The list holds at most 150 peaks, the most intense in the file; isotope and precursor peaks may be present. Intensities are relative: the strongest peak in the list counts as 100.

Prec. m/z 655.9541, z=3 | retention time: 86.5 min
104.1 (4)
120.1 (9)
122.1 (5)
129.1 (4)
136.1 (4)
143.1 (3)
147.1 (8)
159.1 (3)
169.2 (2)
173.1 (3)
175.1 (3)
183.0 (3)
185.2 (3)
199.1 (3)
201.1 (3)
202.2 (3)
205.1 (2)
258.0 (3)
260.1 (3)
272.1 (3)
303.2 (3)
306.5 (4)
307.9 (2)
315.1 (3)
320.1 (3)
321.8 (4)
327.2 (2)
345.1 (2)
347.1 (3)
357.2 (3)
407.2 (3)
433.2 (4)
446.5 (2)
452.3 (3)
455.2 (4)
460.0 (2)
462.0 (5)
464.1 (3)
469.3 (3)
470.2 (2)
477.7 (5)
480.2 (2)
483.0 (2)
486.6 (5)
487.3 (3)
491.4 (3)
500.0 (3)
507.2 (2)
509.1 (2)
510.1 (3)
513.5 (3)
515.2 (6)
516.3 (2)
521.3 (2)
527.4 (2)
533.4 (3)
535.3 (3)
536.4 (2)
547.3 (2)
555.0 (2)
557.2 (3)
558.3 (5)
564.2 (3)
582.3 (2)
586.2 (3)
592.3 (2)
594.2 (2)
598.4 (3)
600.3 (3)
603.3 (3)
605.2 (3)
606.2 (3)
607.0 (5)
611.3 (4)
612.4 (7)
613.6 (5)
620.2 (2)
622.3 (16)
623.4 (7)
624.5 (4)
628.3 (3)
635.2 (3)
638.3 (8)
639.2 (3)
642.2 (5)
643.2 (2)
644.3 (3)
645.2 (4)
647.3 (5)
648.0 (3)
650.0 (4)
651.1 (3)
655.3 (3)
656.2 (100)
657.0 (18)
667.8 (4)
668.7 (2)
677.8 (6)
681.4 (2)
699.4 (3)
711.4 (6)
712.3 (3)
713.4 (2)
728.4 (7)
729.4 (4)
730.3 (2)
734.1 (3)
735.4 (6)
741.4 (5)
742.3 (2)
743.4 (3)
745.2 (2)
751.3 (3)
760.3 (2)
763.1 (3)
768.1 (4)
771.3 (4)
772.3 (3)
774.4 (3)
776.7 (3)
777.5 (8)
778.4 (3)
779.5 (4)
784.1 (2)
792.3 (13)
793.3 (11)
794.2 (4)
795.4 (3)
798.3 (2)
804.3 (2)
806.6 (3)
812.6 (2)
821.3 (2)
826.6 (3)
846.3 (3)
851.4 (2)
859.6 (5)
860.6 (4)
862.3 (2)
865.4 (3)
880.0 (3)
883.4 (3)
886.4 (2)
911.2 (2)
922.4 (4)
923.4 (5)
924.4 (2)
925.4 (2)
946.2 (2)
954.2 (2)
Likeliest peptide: FGDYQC(cam)NSAMGISQM(ox)LK
Probability correct: 0.99
Mods: carbamidomethylation on C6 and oxidation on M15
Calculated monoisotopic mass: 1964.8431 Da
Intensity explained: 18%
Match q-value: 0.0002
Protein's organism: Mus musculus
Annotation:
| m/z | ion |
|---|---|
| 622.3 | y5 |
| 792.3 | y7 |
| 120.1 | Imm-F |
| 147.1 | y1 |
| 623.4 | y5 isotope |
| 735.4 | y6 |
| 477.7 | b8-H2O++ |
| 923.4 | y8 |
| 486.6 | b8++ |
| 104.1 | Imm-M |
| 136.1 | Imm-Y |
| 611.3 | b5 |
| 771.3 | b6 |
| 407.2 | y3 |
| 535.3 | y4 |
| 320.1 | b3 |
| 260.1 | y2 |
| 774.4 | y7-H2O |
| 598.4 | y11++ |
| 594.2 | b5-NH3 |
| 924.4 | y8 isotope |
| 205.1 | b2 |

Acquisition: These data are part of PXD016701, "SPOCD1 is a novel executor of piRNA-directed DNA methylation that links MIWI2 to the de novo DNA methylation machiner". Species of origin: Mus musculus. Sample conditions: material: foetal testis; time: embryonic day 16.5; genotype: Spocd1 HA-tagged (Spocd1HA/+); treatment: benzonase; extract: anti-HA immunoprecipitation. The peptides come from proteins digested with trypsin. MS instrument: Orbitrap Fusion Lumos | fragmentation: HCD. Low-resolution MS/MS; allow 0.5 m/z on fragment masses.